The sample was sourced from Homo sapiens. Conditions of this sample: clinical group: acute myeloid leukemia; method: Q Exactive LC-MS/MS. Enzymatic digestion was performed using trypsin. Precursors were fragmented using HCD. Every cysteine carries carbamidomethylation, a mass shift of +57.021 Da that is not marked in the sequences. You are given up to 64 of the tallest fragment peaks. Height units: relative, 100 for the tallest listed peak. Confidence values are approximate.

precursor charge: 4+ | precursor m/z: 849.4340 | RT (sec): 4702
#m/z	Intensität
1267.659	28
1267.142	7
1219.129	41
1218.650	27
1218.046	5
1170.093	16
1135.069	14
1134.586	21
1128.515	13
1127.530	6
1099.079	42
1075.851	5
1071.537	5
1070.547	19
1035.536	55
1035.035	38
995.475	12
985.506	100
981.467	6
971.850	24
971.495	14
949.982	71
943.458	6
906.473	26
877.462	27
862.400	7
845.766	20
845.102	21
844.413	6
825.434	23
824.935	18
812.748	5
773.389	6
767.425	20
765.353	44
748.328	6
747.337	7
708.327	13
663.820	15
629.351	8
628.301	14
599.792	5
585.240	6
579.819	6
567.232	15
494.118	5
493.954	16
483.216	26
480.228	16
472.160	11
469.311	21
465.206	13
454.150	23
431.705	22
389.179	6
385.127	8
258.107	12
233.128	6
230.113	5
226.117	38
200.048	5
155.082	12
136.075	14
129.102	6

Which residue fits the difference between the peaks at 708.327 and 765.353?
Here the gap is 57.026, a match for glycine (G) with its residue mass of 57.021.

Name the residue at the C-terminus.
Arginine (R)

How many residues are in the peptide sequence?
Residues: 35.

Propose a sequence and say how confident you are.
QEPQPQGPPPAAGAVASYDYLVIGGGSGGLASARR, almost certain

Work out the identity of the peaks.
985.506 -> y20++ | 949.982 -> y19++ | 1035.536 -> y21++ 13C | 765.353 -> b7 | 1099.079 -> y23++ | 226.117 -> internal-PQ | 1035.035 -> y21++ | 877.462 -> y28+++ | 1218.650 -> y26++ | 906.473 -> y18++ | 483.216 -> b4 | 825.434 -> y17++ 13C | 1134.586 -> y24++ | 845.102 -> y27+++ | 767.425 -> y16++ | 1070.547 -> y22++ | 824.935 -> y17++ | 1170.093 -> y25++ | 971.495 -> y31+++ | 136.075 -> Y immonium | 465.206 -> b4-H2O | 708.327 -> b6 | 155.082 -> internal-GP | 258.107 -> b2 | 629.351 -> y14++ | 1267.142 -> y27++ | 747.337 -> b7-H2O | 862.400 -> b8 | 1127.530 -> b11 | 579.819 -> y13++ | 748.328 -> b7-NH3 | 230.113 -> a2 | 812.748 -> y26+++

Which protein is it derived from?
Glutathione reductase, mitochondrial (GSR, P00390), residues 48 to 82.

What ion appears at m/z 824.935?
The peak at m/z 824.935 is the ion y17++, which here means the last 17 residues (DYLVIGGGSGGLASARR), charge 2+.

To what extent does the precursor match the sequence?
Theory gives m/z 849.4339; the error is then +0.1 ppm.

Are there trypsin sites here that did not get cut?
Yes; the enzyme missed 1, after R34.